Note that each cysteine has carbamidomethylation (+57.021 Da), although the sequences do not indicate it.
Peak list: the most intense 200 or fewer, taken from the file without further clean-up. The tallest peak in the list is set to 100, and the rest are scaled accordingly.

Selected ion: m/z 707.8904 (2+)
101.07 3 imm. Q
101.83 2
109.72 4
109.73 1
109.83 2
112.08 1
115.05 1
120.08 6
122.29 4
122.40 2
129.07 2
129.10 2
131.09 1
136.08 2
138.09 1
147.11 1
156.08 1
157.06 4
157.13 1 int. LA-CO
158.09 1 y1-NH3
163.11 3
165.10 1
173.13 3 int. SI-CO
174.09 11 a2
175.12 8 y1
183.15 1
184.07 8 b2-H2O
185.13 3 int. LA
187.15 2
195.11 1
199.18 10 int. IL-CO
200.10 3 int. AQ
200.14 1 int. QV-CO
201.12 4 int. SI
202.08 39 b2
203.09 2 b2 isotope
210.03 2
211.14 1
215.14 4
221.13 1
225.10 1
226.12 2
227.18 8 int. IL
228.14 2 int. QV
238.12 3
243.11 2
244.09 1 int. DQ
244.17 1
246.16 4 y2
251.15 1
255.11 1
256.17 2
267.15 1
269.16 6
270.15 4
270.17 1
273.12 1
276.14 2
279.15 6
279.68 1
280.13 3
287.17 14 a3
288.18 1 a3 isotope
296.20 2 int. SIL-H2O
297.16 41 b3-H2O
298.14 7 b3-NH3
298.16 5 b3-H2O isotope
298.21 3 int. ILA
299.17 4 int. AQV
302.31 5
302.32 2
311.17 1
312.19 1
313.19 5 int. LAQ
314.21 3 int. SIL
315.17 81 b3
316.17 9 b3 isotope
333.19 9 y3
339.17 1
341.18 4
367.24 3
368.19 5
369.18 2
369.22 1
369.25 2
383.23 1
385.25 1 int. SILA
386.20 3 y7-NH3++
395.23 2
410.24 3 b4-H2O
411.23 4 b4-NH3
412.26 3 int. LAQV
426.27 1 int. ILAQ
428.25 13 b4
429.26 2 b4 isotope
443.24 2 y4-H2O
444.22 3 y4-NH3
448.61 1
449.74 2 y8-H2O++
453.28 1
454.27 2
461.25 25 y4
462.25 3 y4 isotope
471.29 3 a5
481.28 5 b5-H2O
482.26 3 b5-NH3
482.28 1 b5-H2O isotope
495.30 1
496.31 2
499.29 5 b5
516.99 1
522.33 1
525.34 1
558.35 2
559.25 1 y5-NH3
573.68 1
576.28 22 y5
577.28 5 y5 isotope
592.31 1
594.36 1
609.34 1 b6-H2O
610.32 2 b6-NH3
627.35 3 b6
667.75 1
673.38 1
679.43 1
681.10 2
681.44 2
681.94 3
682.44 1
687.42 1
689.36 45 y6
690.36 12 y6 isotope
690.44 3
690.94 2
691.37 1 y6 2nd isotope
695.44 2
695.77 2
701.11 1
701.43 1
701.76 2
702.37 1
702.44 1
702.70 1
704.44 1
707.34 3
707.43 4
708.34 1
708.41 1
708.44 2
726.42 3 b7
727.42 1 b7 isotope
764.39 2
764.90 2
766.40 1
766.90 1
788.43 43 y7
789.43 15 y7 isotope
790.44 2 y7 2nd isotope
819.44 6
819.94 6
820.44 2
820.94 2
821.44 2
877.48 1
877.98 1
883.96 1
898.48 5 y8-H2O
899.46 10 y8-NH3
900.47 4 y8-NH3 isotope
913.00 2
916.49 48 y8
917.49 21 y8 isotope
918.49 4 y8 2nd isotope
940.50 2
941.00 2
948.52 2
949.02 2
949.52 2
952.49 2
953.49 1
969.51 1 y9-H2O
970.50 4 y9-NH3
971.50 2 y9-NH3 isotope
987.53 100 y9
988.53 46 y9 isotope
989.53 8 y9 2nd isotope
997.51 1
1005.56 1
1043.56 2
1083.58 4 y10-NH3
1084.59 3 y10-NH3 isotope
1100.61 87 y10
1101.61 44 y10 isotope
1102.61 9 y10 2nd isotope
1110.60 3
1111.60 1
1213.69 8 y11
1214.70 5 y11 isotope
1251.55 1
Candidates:
1. NSILAQVLDQSAR | 0.99
Elemental formula: C59H103N19O21
Theoretical neutral mass: 1413.7576 Da
Mass error: +6.1 ppm
Cleavages seen: 11 of 12
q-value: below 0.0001

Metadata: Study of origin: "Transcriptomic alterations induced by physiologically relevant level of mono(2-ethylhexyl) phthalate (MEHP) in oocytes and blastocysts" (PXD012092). The sample was obtained from Bos taurus. Conditions of this sample: material: in vitro matured oocytes (pool of 200). Digestion protease: trypsin. Mass spectrometer: Q Exactive.